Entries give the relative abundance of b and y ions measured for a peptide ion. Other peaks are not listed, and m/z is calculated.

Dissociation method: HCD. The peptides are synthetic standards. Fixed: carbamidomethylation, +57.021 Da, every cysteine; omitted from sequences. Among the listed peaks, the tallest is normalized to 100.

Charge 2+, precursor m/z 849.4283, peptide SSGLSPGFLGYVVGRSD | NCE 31
	175.07(5) b2
	221.08(1) y2
	232.09(27) b3
	345.18(13) b4
	377.18(3) y3
	432.21(15) b5
	434.20(34) y4
	483.26(1) y9 2+
	529.26(1) b6
	533.27(26) y5
	556.79(1) y10 2+
	586.28(1) b7
	632.34(24) y6
	633.83(33) y12 2+
	677.34(8) y13 2+
	733.35(3) b8
	795.40(12) y7
	846.44(2) b9
	852.42(60) y8
	903.46(1) b10
	965.51(31) y9
	1066.52(1) b11
	1112.57(9) y10
	1165.59(1) b12
	1169.59(17) y11
	1266.65(100) y12
	1353.68(27) y13
	1466.76(1) y14
	1523.79(1) y15

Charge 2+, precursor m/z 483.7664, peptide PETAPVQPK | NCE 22
	147.11(15) y1
	227.10(85) b2
	244.17(30) y2
	328.15(14) b3
	372.22(5) y3
	399.19(20) b4
	568.35(57) y5
	595.31(7) b6
	639.38(16) y6
	723.37(11) b7
	740.43(100) y7
	869.47(27) y8

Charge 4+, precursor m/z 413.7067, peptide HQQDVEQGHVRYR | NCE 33
	175.12(25) y1
	255.11(9) b4 2+
	266.12(23) b2
	338.18(4) y2
	365.71(7) y5 2+
	458.25(67) y7 2+
	509.21(78) b4
	522.77(100) y8 2+
	572.30(19) y9 2+
	608.28(17) b5
	737.32(4) b6

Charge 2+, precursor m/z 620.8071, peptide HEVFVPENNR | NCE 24
	175.12(14) y1
	267.11(81) b2
	366.18(24) b3
	612.31(100) b5
	629.30(73) y5
	709.37(13) b6
	728.37(20) y6
	838.41(11) b7
	875.44(44) y7
	974.51(54) y8
	1103.55(21) y9